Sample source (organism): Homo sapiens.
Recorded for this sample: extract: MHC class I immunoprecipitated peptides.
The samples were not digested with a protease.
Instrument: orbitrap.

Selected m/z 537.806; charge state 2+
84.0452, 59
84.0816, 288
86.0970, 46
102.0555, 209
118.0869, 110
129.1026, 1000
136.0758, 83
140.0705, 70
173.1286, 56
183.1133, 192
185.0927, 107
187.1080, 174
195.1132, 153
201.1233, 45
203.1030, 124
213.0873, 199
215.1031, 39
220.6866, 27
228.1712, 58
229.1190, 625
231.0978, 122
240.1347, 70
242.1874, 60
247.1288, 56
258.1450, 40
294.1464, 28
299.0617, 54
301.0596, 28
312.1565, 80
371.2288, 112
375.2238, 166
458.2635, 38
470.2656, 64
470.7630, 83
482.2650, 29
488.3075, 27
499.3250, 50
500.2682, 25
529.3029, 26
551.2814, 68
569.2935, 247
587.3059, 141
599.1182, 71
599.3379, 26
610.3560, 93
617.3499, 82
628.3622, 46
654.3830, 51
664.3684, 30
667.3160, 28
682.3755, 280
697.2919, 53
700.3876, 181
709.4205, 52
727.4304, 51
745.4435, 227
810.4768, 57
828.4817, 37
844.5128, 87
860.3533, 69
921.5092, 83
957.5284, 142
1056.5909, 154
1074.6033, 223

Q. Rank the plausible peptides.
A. ETVKEIKEV (confident, 99%)

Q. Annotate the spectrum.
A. 229.1190 = y2-H2O; 84.0816 = immonium K-NH3; 682.3755 = b6-H2O; 569.2935 = b5-H2O; 745.4435 = y6; 1074.6033 = precursor; 102.0555 = a1; 213.0873 = b2-H2O; 183.1133 = internal-TV-H2O; 700.3876 = b6; 375.2238 = y3; 957.5284 = b8; 587.3059 = b5; 203.1030 = a2; 231.0978 = b2; 371.2288 = internal-KEI; 118.0869 = y1; 844.5128 = y7; 617.3499 = y5; 312.1565 = b3-H2O; 240.1347 = internal-KE-H2O; 470.2656 = b8-H2O++; 242.1874 = internal-IK; 84.0452 = immonium E-H2O; 228.1712 = internal-VK; 810.4768 = b7-H2O; 247.1288 = y2; 173.1286 = internal-TV-CO; 727.4304 = y6-H2O; 499.3250 = internal-KEIK; 86.0970 = immonium L/I; 201.1233 = internal-TV; 258.1450 = internal-KE; 458.2635 = b4; 828.4817 = b7; 488.3075 = y4; 599.3379 = y5-H2O; 500.2682 = internal-EIKE